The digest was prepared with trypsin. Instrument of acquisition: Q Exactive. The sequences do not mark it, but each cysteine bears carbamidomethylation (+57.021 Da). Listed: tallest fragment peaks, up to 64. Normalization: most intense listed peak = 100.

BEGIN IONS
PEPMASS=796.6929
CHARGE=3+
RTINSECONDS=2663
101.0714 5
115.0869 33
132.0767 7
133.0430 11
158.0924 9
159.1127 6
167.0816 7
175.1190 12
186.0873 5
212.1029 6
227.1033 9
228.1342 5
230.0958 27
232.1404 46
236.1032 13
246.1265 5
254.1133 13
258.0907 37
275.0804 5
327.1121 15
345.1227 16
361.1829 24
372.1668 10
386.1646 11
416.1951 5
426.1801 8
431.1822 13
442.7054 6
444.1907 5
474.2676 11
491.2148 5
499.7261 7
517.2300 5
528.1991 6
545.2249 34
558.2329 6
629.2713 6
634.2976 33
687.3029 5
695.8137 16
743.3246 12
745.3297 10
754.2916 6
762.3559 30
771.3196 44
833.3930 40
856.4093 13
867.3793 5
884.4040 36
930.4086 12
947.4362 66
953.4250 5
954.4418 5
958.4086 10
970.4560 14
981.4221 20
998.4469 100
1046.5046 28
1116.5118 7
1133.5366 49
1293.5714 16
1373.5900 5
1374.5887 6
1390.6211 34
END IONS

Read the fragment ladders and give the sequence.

The precursor, m/z 796.6929 with charge state 3+, has neutral mass 2387.057 Da.

y series, C-terminal residue first, counted from water plus a proton (19.018):
y1 175.1190: +156.1012 = R
y2 232.1404: +57.0214 = G
y3 361.1829: +129.0425 = E
y4 474.2676: +113.0847 = L/I
y5 634.2976: +160.0300 = C(+57.02)
y6 762.3559: +128.0583 = Q
y7 833.3930: +71.0371 = A
y8 947.4362: +114.0432 = N
y9 1046.5046: +99.0684 = V
y10 1133.5366: +87.0320 = S
y11 1293.5714: +160.0348 = C(+57.02)
y12 1390.6211: +97.0497 = P
Delta (MH+ - last y): 997.44 = a gap of unknown composition

b series, read from the N-terminus, beginning at a proton (1.007):
b2 275.0804: +274.0731 = a gap, perhaps C(+57.02) + N
b3 431.1822: +156.1018 = R
b4 545.2249: +114.0427 = N
b6 771.3196: +226.0947 = a gap, perhaps E + P
b7 884.4040: +113.0844 = L/I
b8 998.4469: +114.0429 = N

These steps get as far as [gap 274.0731]RN[gap 226.0947]LNPCSVNAQCLEGR, leaving the gaps open. L = Leu or Ile.

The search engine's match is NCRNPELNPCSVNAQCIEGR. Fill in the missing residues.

NC(+57.02) accounts for the 274.0731 gap (calc. 274.074).
PE accounts for the 226.0947 gap (calc. 226.095).
The whole peptide comes to 2387.053 Da, against 2387.057 measured.

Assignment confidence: 0.99
Peaks accounted for: 998.4469: b8+, 947.4362: y8+, 1133.5366: y10+, 232.1404: y2+, 771.3196: b6+, 833.3930: y7+, 258.0907: internal-PC, 884.4040: b7+, 1390.6211: y12+, 545.2249: b4+, 634.2976: y5+, 762.3559: y6+, 1046.5046: y9+, 230.0958: internal-PC-CO, 361.1829: y3+, 981.4221: b8-NH3+, 695.8137: y12++, 345.1227: internal-PCS, 1293.5714: y11+, 327.1121: internal-PCS-H2O, 970.4560: a8+, 431.1822: b3+, 856.4093: a7+, 930.4086: y8-NH3+, 175.1190: y1+, 743.3246: a6+, 386.1646: b6++, 474.2676: y4+, 133.0430: immonium C(cam), 745.3297: y6-NH3+, 158.0924: y1-NH3+, 227.1033: internal-PE, 1116.5118: y10-NH3+, 499.7261: b8++, 528.1991: b4-NH3+, 442.7054: b7++, 629.2713: internal-PCSVNA, 754.2916: b6-NH3+, 212.1029: internal-NP, 558.2329: internal-PCSVN, 1374.5887: y12-NH3+ isotope, 228.1342: internal-LN, 491.2148: b8-NH3++, 186.0873: internal-NA, 1373.5900: y12-NH3+, 517.2300: a4+, 101.0714: immonium Q, 444.1907: internal-PCSV, 687.3029: y12-NH3++, 867.3793: b7-NH3+, 275.0804: b2+